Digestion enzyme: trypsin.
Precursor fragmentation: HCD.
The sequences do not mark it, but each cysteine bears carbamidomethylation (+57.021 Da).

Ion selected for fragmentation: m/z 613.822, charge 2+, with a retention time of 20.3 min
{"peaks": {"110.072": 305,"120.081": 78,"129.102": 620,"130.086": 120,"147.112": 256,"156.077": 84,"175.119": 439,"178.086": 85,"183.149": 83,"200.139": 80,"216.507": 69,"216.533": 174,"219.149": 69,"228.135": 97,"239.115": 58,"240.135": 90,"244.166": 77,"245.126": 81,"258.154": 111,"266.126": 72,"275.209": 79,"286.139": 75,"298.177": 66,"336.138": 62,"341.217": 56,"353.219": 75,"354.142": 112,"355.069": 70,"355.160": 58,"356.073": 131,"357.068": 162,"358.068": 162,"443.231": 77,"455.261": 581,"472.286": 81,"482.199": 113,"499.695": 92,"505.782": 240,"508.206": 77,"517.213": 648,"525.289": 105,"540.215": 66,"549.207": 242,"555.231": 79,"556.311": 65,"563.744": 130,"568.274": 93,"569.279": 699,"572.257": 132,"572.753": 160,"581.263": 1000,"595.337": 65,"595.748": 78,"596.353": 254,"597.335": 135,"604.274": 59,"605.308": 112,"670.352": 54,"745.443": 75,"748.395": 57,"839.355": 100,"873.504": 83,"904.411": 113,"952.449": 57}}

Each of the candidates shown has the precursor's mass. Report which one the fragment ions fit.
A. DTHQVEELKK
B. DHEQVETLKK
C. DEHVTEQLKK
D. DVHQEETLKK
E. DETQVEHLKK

DTHQVEELKK (A). The b and y ion matches total 11 for A, 5 for B, 5 for C, 5 for D and 5 for E.

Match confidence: 0.99
What each peak is:
147.112	y1 +K
275.209	y2 +K
745.443	y6
873.504	y7 +Q
505.782	y8++ +H
556.311	y9++ +T
354.142	b3 +DTH
482.199	b4 +Q
581.263	b5 +V
839.355	b7 +EE
952.449	b8 +L
129.102	y1-H2O
130.086	y1-NH3
605.308	precursor-NH3++
110.072	imm. H